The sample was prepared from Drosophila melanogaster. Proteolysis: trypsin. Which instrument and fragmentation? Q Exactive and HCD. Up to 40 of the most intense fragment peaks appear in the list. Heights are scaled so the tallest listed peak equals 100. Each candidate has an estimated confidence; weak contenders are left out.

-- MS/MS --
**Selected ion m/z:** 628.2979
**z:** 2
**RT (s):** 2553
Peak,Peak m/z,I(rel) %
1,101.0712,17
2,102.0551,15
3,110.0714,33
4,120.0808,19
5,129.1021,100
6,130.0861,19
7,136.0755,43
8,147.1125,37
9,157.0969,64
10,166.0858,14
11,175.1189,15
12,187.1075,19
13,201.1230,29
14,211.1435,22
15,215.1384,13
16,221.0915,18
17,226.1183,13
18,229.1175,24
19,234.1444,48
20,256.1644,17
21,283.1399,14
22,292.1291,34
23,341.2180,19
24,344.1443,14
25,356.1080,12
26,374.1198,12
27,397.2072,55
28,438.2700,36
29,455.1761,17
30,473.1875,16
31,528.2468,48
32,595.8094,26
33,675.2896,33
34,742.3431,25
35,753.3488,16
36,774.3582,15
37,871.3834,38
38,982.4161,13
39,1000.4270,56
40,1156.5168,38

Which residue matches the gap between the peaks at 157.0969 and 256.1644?
The interval measures 99.0675 and matches valine (V), residue mass 99.0684.

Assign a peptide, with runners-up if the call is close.
1. VGVEEDVMYSK, high, 99%

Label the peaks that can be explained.
m/z 129.10: a2
m/z 157.10: b2
m/z 1000.43: y8
m/z 397.21: y3
m/z 234.14: y2
m/z 528.25: y4
m/z 136.08: imm. Y
m/z 1156.52: y10
m/z 871.38: y7
m/z 147.11: y1
m/z 201.12: VE-CO internal
m/z 742.34: y6
m/z 229.12: VE internal
m/z 130.09: y1-NH3
m/z 256.16: b3
m/z 473.19: VEED internal
m/z 102.06: imm. E
m/z 344.14: EDV internal
m/z 982.42: y8-H2O
m/z 374.12: EED internal
m/z 356.11: EED-H2O internal

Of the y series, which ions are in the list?
y1, y2, y3, y4, y6, y7, y8 and y10.

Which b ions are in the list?
b2 and b3.